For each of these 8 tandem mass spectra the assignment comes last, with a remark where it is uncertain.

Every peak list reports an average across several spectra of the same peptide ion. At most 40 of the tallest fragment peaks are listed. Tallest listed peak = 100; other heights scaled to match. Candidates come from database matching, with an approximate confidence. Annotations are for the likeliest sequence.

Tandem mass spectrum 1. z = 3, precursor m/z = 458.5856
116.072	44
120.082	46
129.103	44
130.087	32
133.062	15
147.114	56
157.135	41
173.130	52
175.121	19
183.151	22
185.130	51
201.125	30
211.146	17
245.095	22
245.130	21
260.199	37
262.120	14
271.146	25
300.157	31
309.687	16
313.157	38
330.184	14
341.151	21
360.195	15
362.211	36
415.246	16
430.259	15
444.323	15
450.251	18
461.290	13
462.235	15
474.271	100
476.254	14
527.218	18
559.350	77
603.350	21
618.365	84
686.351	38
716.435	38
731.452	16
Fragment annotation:
mz,ion
175.121,y1+ +R
474.271,y4+ +PTT
686.351,y6+ +PD
362.211,b3+ +ITF
476.254,b4+ +N
300.157,int PTT
462.235,int TFNV
120.082,imm. F
Candidate: ITFNVIPDPTTR
Match confidence: probable
Backbone bonds with an ion: 5 of 11

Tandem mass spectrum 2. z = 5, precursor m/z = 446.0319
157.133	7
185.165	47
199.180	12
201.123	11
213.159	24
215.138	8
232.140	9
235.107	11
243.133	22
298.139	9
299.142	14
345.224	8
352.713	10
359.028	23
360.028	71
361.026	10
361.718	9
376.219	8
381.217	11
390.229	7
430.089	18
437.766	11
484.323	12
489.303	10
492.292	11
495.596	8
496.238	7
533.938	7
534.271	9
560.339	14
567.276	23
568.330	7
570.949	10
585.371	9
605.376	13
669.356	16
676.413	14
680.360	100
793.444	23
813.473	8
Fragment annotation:
mz,ion
232.140,y2+ +RG
568.330,y10++
669.356,y12++ +SD
495.596,y13+++ +F
533.938,y14+++ +D
243.133,b2+ +IE
215.138,a2+
534.271,y14+++ isotope
Candidate: IEALAEDFSDKHHALFLGRG
Match confidence: probable
Backbone bonds with an ion: 6 of 19

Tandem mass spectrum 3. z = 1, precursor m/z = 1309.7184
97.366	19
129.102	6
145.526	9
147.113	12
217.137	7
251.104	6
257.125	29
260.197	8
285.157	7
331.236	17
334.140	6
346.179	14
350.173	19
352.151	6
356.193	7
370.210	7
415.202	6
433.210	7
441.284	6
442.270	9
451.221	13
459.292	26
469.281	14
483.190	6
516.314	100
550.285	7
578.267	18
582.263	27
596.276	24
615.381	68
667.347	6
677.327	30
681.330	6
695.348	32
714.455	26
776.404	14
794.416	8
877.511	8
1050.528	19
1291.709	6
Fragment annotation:
mz,ion
147.113,y1+ +K
260.197,y2+ +L
331.236,y3+ +A
459.292,y4+ +Q
516.314,y5+ +G
615.381,y6+ +V
714.455,y7+ +V
877.511,y8+ +Y
346.179,b3+ +IMT
433.210,b4+ +S
596.276,b5+ +Y
695.348,b6+ +V
794.416,b7+ +V
1050.528,b10+ +GQA
129.102,y1-H2O+
441.284,y4-H2O+
677.327,b6-H2O+
776.404,b7-H2O+
217.137,a2+
667.347,a6+
1291.709,prec-H2O+
251.104,int SY
257.125,int GQA
285.157,int VGQ
334.140,int TSY-H2O
350.173,int SYV
352.151,int TSY
356.193,int VGQA
370.210,int GQAL
451.221,int TSYV
483.190,int MTSY
Candidate: IMTSYVVGQALK
Match confidence: confident
Backbone bonds with an ion: 9 of 11

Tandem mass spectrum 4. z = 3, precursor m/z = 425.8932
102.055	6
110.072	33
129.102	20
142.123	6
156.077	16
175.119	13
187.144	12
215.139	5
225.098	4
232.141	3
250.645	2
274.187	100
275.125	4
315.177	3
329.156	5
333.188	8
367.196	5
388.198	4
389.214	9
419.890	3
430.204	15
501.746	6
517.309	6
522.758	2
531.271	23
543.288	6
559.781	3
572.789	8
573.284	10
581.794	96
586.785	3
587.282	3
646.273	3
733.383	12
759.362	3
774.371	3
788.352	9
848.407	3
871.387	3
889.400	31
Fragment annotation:
mz,ion
175.119,y1+ +R
274.187,y2+ +V
389.214,y3+ +D
517.309,y4+ +K
733.383,y6+ +SE
367.196,y6++
848.407,y7+ +N[Deamidated]
531.271,y9++ +GR
581.794,y10++ +T
388.198,y10+++
215.139,b2+ +IT
543.288,b5+ +GRN[Deamidated]
759.362,b7+ +SE
501.746,b9++ +KD
250.645,y4-NH3++
522.758,y9-NH3++
572.789,y10-H2O++
573.284,y10-NH3++
187.144,a2+
419.890,prec-H2O+++
315.177,int TGR
329.156,int GRN[Deamidated]
430.204,int TGRN[Deamidated]
102.055,imm. E
Candidate: ITGRN[Deamidated]SEKDVR
Match confidence: confident
Backbone bonds with an ion: 8 of 10

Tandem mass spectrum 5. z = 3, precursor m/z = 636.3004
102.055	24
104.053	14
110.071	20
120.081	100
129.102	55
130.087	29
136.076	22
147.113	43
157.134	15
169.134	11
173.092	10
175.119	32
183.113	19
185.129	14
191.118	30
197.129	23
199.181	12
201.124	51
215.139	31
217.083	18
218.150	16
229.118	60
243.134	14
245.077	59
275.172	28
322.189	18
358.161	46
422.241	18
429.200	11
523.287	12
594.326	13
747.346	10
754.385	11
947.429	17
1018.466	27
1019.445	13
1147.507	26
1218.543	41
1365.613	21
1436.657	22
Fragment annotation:
mz,ion
147.113,y1+ +K
218.150,y2+ +A
275.172,y3+ +G
422.241,y4+ +F
523.287,y5+ +T
594.326,y6+ +A
947.429,y9+ +AE[Cation:Na]M
1018.466,y10+ +A
1147.507,y11+ +E
1218.543,y12+ +A
1365.613,y13+ +F
1436.657,y14+ +A
229.118,b2+ +ID
358.161,b3+ +E
129.102,y1-H2O+
130.087,y1-NH3+
201.124,a2+
157.134,int IA-CO
173.092,int AT
185.129,int IA
215.139,int EI-CO
217.083,int DE-CO
243.134,int EI
245.077,int DE
429.200,int DEIA
102.055,imm. E
104.053,imm. M
120.081,imm. F
Candidate: IDEIAFAEAAEMATFGAK + a sodium ion in place of a proton (+21.982 Da) (site open)
Match confidence: confident

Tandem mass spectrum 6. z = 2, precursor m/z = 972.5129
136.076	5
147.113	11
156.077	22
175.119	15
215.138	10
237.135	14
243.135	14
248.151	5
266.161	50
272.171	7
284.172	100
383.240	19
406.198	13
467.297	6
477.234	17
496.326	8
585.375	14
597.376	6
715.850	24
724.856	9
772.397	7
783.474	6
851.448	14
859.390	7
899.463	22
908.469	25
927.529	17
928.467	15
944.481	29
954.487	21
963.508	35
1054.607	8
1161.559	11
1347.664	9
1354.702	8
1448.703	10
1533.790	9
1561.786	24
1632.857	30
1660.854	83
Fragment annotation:
mz,ion
147.113,y1+ +K
284.172,y2+ +H
383.240,y3+ +V
496.326,y4+ +L
597.376,y5+ +T
783.474,y7+ +SV
1054.607,y9+ +RD
1354.702,y12+ +AND
851.448,y15++ +YAI
243.135,b2+ +IE
406.198,b3+ +Y
477.234,b4+ +A
1161.559,b10+
1347.664,b12+ +SV
1448.703,b13+ +T
724.856,b13++
1561.786,b14+ +L
1660.854,b15+ +V
899.463,b16++ +H
266.161,y2-H2O+
715.850,b13-H2O++
772.397,b14-H2O++
215.138,a2+
1533.790,a14+
1632.857,a15+
963.508,prec-H2O++
237.135,int VH
136.076,imm. Y
Candidate: IEYAIANDRDSVTLVHK
Match confidence: confident
Backbone bonds with an ion: 11 of 16

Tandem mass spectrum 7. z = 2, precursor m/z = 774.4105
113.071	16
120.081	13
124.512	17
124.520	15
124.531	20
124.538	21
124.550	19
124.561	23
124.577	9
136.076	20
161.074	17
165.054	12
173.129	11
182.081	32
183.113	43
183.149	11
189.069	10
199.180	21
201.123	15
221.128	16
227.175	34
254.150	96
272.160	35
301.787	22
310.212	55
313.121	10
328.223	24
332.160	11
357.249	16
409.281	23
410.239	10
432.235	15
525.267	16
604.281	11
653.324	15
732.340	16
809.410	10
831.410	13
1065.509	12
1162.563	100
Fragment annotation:
mz,ion
182.081,y1+ +Y
313.121,y2+ +M
227.175,b2+ +IL
328.223,b3+ +T
310.212,b3-H2O+
409.281,b4-H2O+
199.180,a2+
410.239,int PIAQ
525.267,int PIAQD
653.324,int PIAQDQ
136.076,imm. Y
Candidate: ILTVPIAQDQVGMY
Match confidence: probable
Backbone bonds with an ion: 4 of 13

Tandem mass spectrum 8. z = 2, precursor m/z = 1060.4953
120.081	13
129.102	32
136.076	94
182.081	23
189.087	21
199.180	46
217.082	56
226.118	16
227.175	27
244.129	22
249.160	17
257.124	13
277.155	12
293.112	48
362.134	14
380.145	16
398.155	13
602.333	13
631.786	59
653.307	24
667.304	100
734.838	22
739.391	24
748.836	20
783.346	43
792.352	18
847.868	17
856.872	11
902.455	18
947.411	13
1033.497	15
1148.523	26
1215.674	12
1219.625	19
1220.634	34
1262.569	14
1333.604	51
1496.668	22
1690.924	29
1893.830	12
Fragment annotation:
mz,ion
182.081,y1+ +Y
398.155,y3+ +SE
1893.830,y16+
947.411,y16++
227.175,b2+ +IL
293.112,y2-H2O+
380.145,y3-H2O+
199.180,a2+
602.333,int PPFLF
739.391,int PPFLFH
120.081,imm. F
136.076,imm. Y
Candidate: ILPPFLFHYMDGGAYSEY
Match confidence: possible

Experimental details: The sample was taken from Escherichia coli. Spectra were acquired by HCD fragmentation.